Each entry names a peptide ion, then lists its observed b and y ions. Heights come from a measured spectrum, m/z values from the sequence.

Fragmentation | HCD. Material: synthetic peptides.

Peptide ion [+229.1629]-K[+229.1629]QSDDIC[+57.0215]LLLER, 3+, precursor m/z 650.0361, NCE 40
175.119 50 y1
294.218 7 b1++
304.162 6 y2
358.247 6 b2++
401.763 3 b3++
417.246 8 y3
459.276 27 b4++
516.281 9 y8++
516.790 100 b5++
530.330 10 y4
573.332 29 b6++
587.428 3 b1
643.414 9 y5
653.347 67 b7++
709.889 23 b8++
766.431 7 b9++
803.444 16 y6
887.495 6 b11++
916.528 34 y7
917.546 15 b4
1031.555 20 y8
1032.573 16 b5
1145.657 3 b6
1146.582 6 y9
1233.614 8 y10
1305.687 2 b7
1361.673 7 y11
1418.771 1 b8

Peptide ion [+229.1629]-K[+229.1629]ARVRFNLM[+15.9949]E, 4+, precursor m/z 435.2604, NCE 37
148.060 24 y1
272.194 4 b3+++
294.218 3 b1++
295.096 3 y2
357.250 4 b5+++
406.273 7 b6+++
444.287 100 b7+++
481.982 20 b8+++
530.994 3 b9+++
665.927 9 b7++
722.469 3 b8++

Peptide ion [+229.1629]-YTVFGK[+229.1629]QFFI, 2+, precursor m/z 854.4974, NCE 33
393.234 44 b1
494.281 32 b2
577.852 23 b6++
593.350 41 b3
641.882 64 b7++
715.416 100 b8++
740.418 24 b4
788.950 84 b9++
797.440 10 b5
911.555 6 y5
968.577 29 y6
1115.645 30 y7
1214.714 11 y8
1315.761 21 y9

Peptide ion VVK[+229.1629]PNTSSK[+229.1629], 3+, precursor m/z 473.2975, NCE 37
199.144 17 b2
376.276 72 y1
431.745 18 y6++
463.308 91 y2
550.340 100 y3
556.402 88 b3
610.374 59 y7++
651.387 88 y4
765.430 50 y5
862.483 26 y6

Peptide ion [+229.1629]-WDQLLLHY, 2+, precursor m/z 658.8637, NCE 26
319.140 51 y2
416.250 2 b1
432.224 10 y3
531.276 8 b2
545.308 4 y4
568.327 46 b7++
658.392 1 y5
772.419 21 b4
786.451 4 y6
885.503 51 b5
998.587 100 b6

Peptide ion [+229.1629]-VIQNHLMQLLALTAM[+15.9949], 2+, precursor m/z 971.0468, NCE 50
166.053 28 y1
237.090 10 y2
329.239 45 b1
442.323 37 b2
533.307 4 b7++
570.381 54 b3
597.337 1 b8++
684.424 100 b4
821.483 14 b5
934.567 2 b6

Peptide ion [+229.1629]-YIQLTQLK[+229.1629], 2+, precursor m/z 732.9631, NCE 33
376.276 71 y1
393.234 100 b1
489.360 39 y2
506.318 67 b2
617.418 29 y3
634.376 67 b3
718.466 68 y4
747.460 44 b4
831.550 37 y5
848.508 22 b5
959.609 41 y6
976.567 21 b6
1072.693 34 y7
1089.651 18 b7

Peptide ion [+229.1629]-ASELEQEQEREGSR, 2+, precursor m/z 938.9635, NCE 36
175.119 21 y1
301.207 21 b1
319.172 32 y3
388.239 11 b2
448.215 16 y4
517.282 37 b3
559.763 5 y9++
604.316 21 y5
630.366 21 b4
680.826 16 y11++
715.360 5 b10++
759.409 37 b5
779.881 5 b11++
788.864 5 y13++
851.908 26 b13++
861.417 100 y7
887.467 16 b6
1016.510 26 b7
1118.518 16 y9
1144.568 11 b8
1273.611 21 b9
1360.645 5 y11
1429.712 5 b10
1558.755 11 b11
1702.808 11 b13

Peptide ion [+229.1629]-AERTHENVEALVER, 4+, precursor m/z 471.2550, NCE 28
175.119 15 y1
202.119 3 y3++
258.661 6 y4++
294.179 1 y5++
304.162 20 y2
318.505 4 b6+++
356.519 47 b7+++
389.542 11 b8+++
403.230 60 y3
412.732 11 b5++
432.556 17 b9+++
432.890 13 y11+++
456.235 8 b10+++
477.254 16 b6++
516.314 33 y4
534.275 100 b7++
583.809 46 b8++
587.351 58 y5
648.331 44 b9++
648.831 34 y11++
683.849 35 b10++
716.394 16 y6
740.391 5 b11++

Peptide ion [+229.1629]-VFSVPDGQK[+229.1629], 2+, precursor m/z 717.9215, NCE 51
329.239 100 b1
376.276 24 y1
476.307 67 b2
504.334 4 y2
561.356 22 y3
563.339 42 b3
662.407 2 b4
676.383 4 y4
773.435 8 y5